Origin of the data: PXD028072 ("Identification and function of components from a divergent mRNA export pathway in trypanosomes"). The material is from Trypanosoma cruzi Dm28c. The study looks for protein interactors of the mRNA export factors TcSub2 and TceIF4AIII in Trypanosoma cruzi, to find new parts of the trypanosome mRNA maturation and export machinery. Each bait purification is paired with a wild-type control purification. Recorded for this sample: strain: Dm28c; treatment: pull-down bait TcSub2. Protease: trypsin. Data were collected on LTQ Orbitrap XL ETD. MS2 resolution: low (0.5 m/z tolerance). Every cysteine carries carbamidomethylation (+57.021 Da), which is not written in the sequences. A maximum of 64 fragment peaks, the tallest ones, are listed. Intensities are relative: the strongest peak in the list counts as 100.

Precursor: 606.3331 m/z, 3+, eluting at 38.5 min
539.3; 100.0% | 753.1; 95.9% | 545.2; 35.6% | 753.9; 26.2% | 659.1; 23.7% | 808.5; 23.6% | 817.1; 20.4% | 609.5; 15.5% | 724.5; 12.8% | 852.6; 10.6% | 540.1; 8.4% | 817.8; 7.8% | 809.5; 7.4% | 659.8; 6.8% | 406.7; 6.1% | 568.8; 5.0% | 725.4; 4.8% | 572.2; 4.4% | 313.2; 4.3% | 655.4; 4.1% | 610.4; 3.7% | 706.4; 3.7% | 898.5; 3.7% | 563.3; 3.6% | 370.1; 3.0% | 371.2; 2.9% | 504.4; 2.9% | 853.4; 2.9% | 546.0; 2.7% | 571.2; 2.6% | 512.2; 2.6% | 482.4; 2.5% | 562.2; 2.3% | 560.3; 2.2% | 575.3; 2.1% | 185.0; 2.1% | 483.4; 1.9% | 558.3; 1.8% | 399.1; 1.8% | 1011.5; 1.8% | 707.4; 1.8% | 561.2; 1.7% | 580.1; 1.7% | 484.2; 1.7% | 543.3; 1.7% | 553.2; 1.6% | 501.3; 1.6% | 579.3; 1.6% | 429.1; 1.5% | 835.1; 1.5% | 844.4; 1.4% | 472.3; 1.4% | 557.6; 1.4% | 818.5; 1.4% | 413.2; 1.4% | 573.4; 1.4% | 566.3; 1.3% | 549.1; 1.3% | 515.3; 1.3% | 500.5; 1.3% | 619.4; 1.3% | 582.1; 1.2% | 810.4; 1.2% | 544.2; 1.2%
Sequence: IAQGMVPITTVSHHVAR (0.99)
Mods: none; Elemental formula: C79H133N25O22S; Precursor mass error: -0.2 ppm; Share of listed intensity explained: 67%; Bond coverage: 9 of 16; Taxon: Trypanosoma cruzi; Order not shown by the fragments: P7-I8, T9-V11, S12-H13, H14-R17
Labelled peaks: 482.4: y4, 706.4: y6, 504.4: y9²⁺, 609.5: y11²⁺, 659.1: y12²⁺, 724.5: y13²⁺, 753.1: y14²⁺, 817.1: y15²⁺, 545.2: y15³⁺, 852.6: y16²⁺, 568.8: y16³⁺, 185.0: b2, 313.2: b3, 370.1: b4, 539.3: y15-H2O³⁺, 707.4: y6+i